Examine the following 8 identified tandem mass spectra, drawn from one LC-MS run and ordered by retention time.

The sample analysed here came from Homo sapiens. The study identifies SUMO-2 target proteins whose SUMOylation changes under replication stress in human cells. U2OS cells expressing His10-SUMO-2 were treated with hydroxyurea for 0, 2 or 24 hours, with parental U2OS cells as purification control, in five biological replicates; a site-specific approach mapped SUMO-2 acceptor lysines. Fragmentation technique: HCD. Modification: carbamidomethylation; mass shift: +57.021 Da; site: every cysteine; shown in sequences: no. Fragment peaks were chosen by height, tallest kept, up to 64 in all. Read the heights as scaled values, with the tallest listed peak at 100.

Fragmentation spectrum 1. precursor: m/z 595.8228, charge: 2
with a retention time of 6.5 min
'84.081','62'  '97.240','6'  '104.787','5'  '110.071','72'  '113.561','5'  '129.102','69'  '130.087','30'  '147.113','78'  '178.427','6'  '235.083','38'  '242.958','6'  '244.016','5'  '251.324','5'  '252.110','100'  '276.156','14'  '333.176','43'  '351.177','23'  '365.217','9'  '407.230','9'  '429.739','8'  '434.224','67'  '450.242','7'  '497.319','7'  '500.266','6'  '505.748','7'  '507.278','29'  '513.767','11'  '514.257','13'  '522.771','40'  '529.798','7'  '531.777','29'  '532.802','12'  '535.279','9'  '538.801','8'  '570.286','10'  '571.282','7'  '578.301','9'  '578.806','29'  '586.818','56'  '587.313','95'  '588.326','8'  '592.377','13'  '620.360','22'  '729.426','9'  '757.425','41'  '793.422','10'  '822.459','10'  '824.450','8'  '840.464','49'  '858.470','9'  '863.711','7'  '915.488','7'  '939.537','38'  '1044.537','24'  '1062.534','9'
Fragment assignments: 147.113 is y1 | 276.156 is y2 | 333.176 is y3 | 434.224 is y4 | 571.282 is y5 | 840.464 is y7 | 939.537 is y8 | 538.801 is y9^2+ | 252.110 is b2 | 351.177 is b3 | 507.278 is b4 | 620.360 is b5 | 757.425 is b6 | 858.470 is b7 | 429.739 is b7^2+ | 915.488 is b8 | 1044.537 is b9 | 522.771 is b9^2+ | 129.102 is y1-H2O | 130.087 is y1-NH3 | 822.459 is y7-H2O | 529.798 is y9-H2O^2+ | 235.083 is b2-NH3 | 513.767 is b9-H2O^2+ | 514.257 is b9-NH3^2+ | 729.426 is a6 | 586.818 is prec-H2O^2+ | 587.313 is prec-NH3^2+ | 84.081 is imm K-NH3 | 110.071 is imm H
Peptide matches:
* NHVRIHTGEK	secure, 99%
Theoretical neutral mass: 1189.6316 Da

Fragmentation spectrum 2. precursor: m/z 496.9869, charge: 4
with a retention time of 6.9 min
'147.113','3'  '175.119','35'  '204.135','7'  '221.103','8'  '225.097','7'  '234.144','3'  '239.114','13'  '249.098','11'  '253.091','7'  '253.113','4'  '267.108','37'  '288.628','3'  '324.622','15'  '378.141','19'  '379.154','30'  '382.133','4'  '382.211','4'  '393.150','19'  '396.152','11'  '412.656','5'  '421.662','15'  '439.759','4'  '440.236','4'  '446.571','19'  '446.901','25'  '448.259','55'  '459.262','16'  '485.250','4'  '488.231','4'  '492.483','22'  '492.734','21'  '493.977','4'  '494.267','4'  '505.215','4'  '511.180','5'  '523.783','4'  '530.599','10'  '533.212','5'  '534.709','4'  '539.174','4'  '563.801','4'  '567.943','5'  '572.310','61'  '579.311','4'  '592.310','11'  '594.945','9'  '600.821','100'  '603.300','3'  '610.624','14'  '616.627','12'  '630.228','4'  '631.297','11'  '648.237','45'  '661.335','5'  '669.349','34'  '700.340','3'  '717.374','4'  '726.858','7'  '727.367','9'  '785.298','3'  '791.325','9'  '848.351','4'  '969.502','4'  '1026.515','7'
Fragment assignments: 175.119 is y1 | 440.236 is y3 | 459.262 is y7^2+ | 523.783 is y8^2+ | 572.310 is y9^2+ | 600.821 is y10^2+ | 669.349 is y11^2+ | 446.571 is y11^3+ | 726.858 is y12^2+ | 530.599 is y13^3+ | 616.627 is y15^3+ | 267.108 is b2 | 396.152 is b3 | 533.212 is b4 | 648.237 is b5 | 324.622 is b5^2+ | 785.298 is b6 | 393.150 is b6^2+ | 421.662 is b7^2+ | 534.709 is b9^2+ | 579.311 is y4-NH3 | 563.801 is y9-NH3^2+ | 592.310 is y10-NH3^2+ | 249.098 is b2-H2O | 378.141 is b3-H2O | 630.228 is b5-H2O | 412.656 is b7-H2O^2+ | 239.114 is a2 | 505.215 is a4 | 492.483 is prec-H2O^4+ | 492.734 is prec-NH3^4+ | 225.097 is internal HD-CO | 253.091 is internal HD | 382.133 is internal EHD | 511.180 is internal EEHD | 446.901 is y11^3+ isotope | 727.367 is y12^2+ isotope
Peptide matches:
* HEEHDHGPEALHRQHR	secure, 99%
Theoretical neutral mass: 1983.9161 Da

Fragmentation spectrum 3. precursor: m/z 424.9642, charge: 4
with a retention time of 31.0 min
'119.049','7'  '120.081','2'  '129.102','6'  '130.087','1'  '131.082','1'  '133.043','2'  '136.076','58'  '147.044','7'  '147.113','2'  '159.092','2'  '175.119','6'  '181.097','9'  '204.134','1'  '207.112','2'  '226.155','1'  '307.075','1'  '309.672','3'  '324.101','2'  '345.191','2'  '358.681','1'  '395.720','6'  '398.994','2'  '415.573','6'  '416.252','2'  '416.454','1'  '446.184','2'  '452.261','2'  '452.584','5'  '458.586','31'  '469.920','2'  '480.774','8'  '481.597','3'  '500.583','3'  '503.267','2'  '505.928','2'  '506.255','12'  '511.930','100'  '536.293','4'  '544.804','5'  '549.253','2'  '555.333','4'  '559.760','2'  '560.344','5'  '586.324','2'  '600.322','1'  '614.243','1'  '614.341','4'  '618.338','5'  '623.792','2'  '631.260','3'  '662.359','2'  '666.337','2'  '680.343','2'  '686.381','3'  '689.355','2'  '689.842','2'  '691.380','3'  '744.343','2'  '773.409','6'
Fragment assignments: 175.119 is y1 | 395.720 is y6^2+ | 452.261 is y7^2+ | 480.774 is y8^2+ | 544.804 is y9^2+ | 415.573 is y10^3+ | 458.586 is y11^3+ | 511.930 is y12^3+ | 324.101 is b2 | 555.333 is y4-NH3 | 686.381 is y5-NH3 | 773.409 is y6-NH3 | 536.293 is y9-NH3^2+ | 614.341 is y10-NH3^2+ | 446.184 is internal CER | 133.043 is imm C(cam) | 136.076 is imm Y
Peptide matches:
* YCERQGLSMRQIR	secure, 99%
Theoretical neutral mass: 1695.8297 Da

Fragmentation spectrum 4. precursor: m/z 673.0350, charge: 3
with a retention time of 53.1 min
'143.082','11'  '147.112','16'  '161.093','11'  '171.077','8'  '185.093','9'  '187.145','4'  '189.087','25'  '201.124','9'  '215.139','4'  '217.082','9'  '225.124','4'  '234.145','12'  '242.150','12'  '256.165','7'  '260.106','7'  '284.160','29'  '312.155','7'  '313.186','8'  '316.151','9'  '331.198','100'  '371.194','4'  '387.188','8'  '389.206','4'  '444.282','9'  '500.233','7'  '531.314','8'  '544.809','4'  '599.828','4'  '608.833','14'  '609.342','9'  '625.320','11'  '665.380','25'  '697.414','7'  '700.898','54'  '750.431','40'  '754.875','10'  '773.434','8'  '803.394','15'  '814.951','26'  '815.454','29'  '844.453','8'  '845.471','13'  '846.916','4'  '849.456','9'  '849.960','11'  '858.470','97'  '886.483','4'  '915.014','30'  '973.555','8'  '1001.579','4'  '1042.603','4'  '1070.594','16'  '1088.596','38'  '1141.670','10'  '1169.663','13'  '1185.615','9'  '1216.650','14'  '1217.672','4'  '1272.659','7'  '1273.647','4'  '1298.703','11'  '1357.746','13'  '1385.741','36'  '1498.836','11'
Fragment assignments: 147.112 is y1 | 234.145 is y2 | 331.198 is y3 | 444.282 is y4 | 531.314 is y5 | 1001.579 is y10 | 1088.596 is y11 | 544.809 is y11^2+ | 1216.650 is y12 | 608.833 is y12^2+ | 665.380 is y13^2+ | 700.898 is y14^2+ | 750.431 is y15^2+ | 814.951 is y16^2+ | 858.470 is y17^2+ | 915.014 is y18^2+ | 189.087 is b2 | 389.206 is b4 | 313.186 is y3-H2O | 1070.594 is y11-H2O | 599.828 is y12-H2O^2+ | 849.456 is y17-H2O^2+ | 849.960 is y17-NH3^2+ | 171.077 is b2-H2O | 284.160 is b3-H2O | 371.194 is b4-H2O | 500.233 is b5-H2O | 161.093 is a2 | 185.093 is internal PS | 187.145 is internal TI-CO | 201.124 is internal IS | 215.139 is internal TI | 217.082 is internal SE | 242.150 is internal LQ | 316.151 is internal SEV | 387.188 is internal SEVA | 815.454 is y16^2+ isotope
Peptide matches:
* STISEVALQSGRGTVSLPSK	secure, 99%
Theoretical neutral mass: 2016.0851 Da

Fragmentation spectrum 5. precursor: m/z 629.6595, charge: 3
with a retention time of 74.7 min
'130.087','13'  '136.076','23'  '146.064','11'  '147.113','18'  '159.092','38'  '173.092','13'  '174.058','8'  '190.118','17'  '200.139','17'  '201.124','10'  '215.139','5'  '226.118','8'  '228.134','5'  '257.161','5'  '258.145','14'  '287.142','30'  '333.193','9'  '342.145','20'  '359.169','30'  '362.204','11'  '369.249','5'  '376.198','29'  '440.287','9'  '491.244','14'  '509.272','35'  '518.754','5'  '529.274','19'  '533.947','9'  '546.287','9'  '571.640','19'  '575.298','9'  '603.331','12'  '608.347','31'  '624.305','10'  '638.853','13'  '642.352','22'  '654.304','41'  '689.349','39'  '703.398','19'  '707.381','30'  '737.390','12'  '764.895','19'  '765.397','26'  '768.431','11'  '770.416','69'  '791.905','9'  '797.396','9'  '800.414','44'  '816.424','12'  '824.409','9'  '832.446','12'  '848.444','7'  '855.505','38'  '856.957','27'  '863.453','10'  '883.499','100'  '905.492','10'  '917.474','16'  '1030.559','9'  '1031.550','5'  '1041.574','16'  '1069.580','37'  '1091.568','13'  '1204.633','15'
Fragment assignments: 147.113 is y1 | 362.204 is y3 | 509.272 is y4 | 624.305 is y5 | 737.390 is y6 | 603.331 is y10^2+ | 638.853 is y11^2+ | 707.381 is y12^2+ | 764.895 is y13^2+ | 800.414 is y14^2+ | 533.947 is y14^3+ | 856.957 is y15^2+ | 571.640 is y15^3+ | 130.087 is y1-NH3 | 257.161 is y2-H2O | 258.145 is y2-NH3 | 173.092 is y3-NH3^2+ | 832.446 is y7-H2O | 791.905 is y14-NH3^2+ | 848.444 is y15-NH3^2+ | 765.397 is y13^2+ isotope
Peptide matches:
* [+43.0058]-MLADHAARQLLDFSQK	secure, 99%
Theoretical neutral mass: 1885.9469 Da

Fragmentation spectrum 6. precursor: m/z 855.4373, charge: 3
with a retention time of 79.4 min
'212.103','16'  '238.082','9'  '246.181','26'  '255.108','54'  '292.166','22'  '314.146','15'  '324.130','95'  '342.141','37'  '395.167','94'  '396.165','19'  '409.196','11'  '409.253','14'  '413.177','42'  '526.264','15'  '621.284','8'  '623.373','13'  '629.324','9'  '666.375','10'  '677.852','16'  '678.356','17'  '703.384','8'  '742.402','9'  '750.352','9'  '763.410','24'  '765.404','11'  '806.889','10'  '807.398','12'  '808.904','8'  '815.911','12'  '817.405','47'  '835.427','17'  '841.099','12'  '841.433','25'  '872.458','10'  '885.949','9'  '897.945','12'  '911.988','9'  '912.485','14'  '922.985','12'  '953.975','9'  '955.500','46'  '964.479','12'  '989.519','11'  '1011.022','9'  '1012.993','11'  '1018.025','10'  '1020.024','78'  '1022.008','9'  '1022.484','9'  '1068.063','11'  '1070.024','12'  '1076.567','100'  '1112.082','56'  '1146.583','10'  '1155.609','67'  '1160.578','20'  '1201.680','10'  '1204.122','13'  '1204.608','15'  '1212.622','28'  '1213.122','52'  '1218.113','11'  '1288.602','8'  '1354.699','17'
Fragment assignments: 246.181 is y2 | 623.373 is y5 | 1201.680 is y10 | 911.988 is y15^2+ | 955.500 is y16^2+ | 1020.024 is y17^2+ | 1076.567 is y18^2+ | 1112.082 is y19^2+ | 1155.609 is y20^2+ | 1212.622 is y21^2+ | 255.108 is b2 | 342.141 is b3 | 413.177 is b4 | 526.264 is b5 | 1011.022 is y17-H2O^2+ | 1068.063 is y18-NH3^2+ | 1146.583 is y20-H2O^2+ | 1204.122 is y21-NH3^2+ | 238.082 is b2-NH3 | 324.130 is b3-H2O | 395.167 is b4-H2O | 1012.993 is b18-H2O^2+ | 1070.024 is b19-NH3^2+ | 314.146 is a3 | 292.166 is internal YK | 912.485 is y15^2+ isotope | 1213.122 is y21^2+ isotope
Peptide matches:
* [+43.0058]-PNSALESCSFARHSLLQTLYKV	secure, 99%
Theoretical neutral mass: 2563.2853 Da

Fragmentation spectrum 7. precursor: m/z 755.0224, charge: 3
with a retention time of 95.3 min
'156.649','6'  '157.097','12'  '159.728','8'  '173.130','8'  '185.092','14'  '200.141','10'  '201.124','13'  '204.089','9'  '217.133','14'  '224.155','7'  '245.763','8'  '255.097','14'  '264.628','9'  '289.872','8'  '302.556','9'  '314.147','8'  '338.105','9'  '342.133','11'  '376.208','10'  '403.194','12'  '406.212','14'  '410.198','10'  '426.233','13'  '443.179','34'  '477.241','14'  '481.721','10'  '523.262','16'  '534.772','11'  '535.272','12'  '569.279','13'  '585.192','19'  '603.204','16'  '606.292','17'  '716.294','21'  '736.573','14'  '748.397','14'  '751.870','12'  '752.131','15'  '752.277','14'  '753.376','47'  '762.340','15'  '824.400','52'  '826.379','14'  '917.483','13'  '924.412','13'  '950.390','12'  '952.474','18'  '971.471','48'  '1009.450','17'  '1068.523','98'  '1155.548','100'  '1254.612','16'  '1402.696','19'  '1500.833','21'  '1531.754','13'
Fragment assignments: 406.212 is y3 | 477.241 is y4 | 606.292 is y5 | 824.400 is y7 | 971.471 is y8 | 1068.523 is y9 | 534.772 is y9^2+ | 1155.548 is y10 | 1254.612 is y11 | 569.279 is y10-H2O^2+ | 255.097 is b2-H2O | 603.204 is b5-H2O | 716.294 is b6-H2O | 157.097 is internal SP-CO | 173.130 is internal SL-CO | 185.092 is internal SP | 201.124 is internal SL | 403.194 is internal SPFA | 535.272 is y9^2+ isotope
Peptide matches:
* [+42.0106]-TECTSLQFVSPFAFEAMQK	probable, 90%
Theoretical neutral mass: 2262.0337 Da

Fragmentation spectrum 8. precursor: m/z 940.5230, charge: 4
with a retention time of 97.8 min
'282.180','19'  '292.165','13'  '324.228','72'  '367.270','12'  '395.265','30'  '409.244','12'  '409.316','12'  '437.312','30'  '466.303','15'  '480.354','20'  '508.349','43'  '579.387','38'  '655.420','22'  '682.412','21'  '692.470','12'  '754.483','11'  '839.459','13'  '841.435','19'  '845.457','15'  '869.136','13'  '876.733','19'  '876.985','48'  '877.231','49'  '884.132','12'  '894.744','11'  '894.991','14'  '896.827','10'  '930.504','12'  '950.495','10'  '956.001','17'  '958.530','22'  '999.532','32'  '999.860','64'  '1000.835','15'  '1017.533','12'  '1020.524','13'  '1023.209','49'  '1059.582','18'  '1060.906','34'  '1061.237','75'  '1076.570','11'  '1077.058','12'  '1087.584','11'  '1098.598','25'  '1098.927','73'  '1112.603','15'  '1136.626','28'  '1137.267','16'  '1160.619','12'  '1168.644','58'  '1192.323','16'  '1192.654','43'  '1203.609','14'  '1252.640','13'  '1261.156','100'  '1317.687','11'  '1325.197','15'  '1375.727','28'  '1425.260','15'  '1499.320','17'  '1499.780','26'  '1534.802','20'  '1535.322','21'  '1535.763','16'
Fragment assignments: 409.244 is y3 | 1076.570 is y18^2+ | 1261.156 is y22^2+ | 1325.197 is y23^2+ | 1375.727 is y24^2+ | 1425.260 is y25^2+ | 950.495 is y25^3+ | 999.532 is y26^3+ | 1023.209 is y27^3+ | 1060.906 is y28^3+ | 1098.598 is y29^3+ | 1168.644 is y31^3+ | 876.733 is y31^4+ | 1192.323 is y32^3+ | 466.303 is b5 | 579.387 is b6 | 692.470 is b7 | 1203.609 is y21-H2O^2+ | 1252.640 is y22-NH3^2+ | 1192.654 is b23-H2O^2+ | 282.180 is internal LAP | 324.228 is internal PLL | 395.265 is internal LAPL | 437.312 is internal PLLL | 508.349 is internal PLLLA | 655.420 is internal PLLLAF | 876.985 is y31^4+ isotope | 877.231 is y31^4+ 2nd isotope | 999.860 is y26^3+ isotope | 1061.237 is y28^3+ isotope | 1098.927 is y29^3+ isotope
Peptide matches:
* ALAPLLLAFVTKPNSALESCSFARHSLLQTLYKV	probable, 90%
Theoretical neutral mass: 3758.0593 Da